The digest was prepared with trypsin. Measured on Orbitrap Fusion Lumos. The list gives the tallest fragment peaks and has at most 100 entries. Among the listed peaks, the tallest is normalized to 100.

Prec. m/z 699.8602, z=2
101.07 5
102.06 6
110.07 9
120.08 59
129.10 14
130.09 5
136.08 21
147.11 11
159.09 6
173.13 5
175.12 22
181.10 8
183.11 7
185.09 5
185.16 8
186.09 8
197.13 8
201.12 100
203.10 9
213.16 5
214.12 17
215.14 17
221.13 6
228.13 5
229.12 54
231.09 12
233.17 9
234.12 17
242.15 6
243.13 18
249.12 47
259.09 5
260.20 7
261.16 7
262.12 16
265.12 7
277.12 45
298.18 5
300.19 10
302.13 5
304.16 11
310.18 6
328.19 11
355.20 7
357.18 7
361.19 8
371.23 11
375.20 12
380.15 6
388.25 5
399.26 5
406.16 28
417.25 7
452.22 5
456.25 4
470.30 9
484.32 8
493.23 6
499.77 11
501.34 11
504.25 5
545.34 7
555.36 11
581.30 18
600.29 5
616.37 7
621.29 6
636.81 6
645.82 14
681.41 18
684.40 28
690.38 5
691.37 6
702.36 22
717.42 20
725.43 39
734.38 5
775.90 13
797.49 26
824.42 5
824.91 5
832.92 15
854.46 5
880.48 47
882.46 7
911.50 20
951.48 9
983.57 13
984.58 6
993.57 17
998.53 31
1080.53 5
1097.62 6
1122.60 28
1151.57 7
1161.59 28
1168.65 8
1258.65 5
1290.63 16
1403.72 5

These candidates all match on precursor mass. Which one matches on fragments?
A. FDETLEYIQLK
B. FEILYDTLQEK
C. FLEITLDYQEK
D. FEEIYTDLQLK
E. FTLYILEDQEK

Candidate D: FEEIYTDLQLK.

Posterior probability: 0.99
Assigned peaks:
mz,ion
147.11,y(1)
260.20,y(2)
388.25,y(3)
501.34,y(4)
616.37,y(5)
717.42,y(6)
880.48,y(7)
993.57,y(8)
1122.60,y(9)
277.12,b(2)
406.16,b(3)
129.10,y(1)-H2O
130.09,y(1)-NH3
371.23,y(3)-NH3
249.12,a(2)
357.18,internal-DLQ
380.15,internal-YTD
493.23,internal-IYTD
101.07,imm(Q)
102.06,imm(E)
120.08,imm(F)
136.08,imm(Y)